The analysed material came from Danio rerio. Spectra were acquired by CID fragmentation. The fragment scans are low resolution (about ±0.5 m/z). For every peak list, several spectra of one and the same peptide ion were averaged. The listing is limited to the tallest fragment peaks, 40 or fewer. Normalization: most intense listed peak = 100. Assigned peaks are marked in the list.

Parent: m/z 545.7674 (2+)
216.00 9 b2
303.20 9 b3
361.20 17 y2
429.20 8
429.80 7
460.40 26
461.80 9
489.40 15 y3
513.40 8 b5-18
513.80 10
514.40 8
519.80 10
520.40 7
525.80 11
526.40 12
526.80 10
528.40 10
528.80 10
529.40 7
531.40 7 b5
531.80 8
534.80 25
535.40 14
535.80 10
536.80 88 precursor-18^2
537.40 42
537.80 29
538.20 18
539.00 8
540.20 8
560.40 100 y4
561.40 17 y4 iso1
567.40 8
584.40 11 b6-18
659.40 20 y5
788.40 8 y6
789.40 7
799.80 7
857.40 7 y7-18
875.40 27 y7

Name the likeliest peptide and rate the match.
{"TNSEVAQWR": "99%"}

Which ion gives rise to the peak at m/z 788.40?
Peak m/z 788.40 -> y6: the last 6 residues (EVAQWR), charge 1+.

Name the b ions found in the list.
b2, b3 and b5.

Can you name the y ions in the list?
y2, y3, y4, y5, y6 and y7.